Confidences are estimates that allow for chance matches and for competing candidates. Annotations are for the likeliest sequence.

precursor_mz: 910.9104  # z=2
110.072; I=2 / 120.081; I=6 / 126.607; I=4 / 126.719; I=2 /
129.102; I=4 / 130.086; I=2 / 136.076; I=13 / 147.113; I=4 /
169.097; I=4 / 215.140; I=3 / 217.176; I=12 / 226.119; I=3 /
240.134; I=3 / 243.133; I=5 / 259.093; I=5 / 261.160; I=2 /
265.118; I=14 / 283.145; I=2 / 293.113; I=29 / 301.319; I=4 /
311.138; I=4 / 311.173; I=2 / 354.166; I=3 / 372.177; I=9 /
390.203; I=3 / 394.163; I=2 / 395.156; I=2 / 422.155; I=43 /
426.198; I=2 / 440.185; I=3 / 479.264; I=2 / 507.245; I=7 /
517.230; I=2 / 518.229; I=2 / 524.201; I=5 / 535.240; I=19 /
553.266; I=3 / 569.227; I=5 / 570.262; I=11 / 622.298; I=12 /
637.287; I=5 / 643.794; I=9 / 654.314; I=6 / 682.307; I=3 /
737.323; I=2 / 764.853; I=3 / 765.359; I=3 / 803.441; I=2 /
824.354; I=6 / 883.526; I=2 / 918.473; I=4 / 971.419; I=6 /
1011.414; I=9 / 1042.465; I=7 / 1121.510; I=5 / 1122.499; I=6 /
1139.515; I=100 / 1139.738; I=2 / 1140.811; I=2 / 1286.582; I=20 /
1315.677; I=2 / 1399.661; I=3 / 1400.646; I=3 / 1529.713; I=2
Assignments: y10 (1139.515), b3 (422.155), b2 (293.113), b4 (535.240), a2 (265.118), imm(Y) (136.076), y5 (622.298), y10 2+ (570.262), y11 2+ (643.794), int. EEL (372.177), y9 (1042.465), a4 (507.245), imm(F) (120.081), y8 (971.419), a5 (654.314), y7 (824.354), int. EE (259.093), int. EL (243.133), y10-H2O (1121.510), y1 (147.113), y1-H2O (129.102), int. PA (169.097), int. EEL-H2O (354.166), int. ELF (390.203), y12 (1399.661), b5 (682.307), y13 2+ 13C (765.359), int. EL-CO (215.140), y13 2+ (764.853), y1-NH3 (130.086), b4-H2O (517.230), int. LF (261.160), y6 (737.323), a3 (394.163)
Rank 1: YEELFPAFSDSRECK (high)
PTMs: none
Calculated monoisotopic mass: 1819.8087 Da
Bonds covered: 10 of 14
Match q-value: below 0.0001
Order not shown by the fragments: Y1-E2, S11-C14

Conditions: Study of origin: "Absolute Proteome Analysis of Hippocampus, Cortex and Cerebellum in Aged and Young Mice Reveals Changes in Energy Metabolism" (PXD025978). The biological material was derived from Mus musculus. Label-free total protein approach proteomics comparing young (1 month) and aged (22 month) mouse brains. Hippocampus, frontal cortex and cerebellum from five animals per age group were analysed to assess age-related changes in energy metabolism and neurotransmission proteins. The sample: strain: C57BL/10J; extract: SDS lysate, MED FASP LysC and trypsin digest. The proteins had been digested by trypsin. Note that the data were acquired on Q Exactive HF with HCD fragmentation.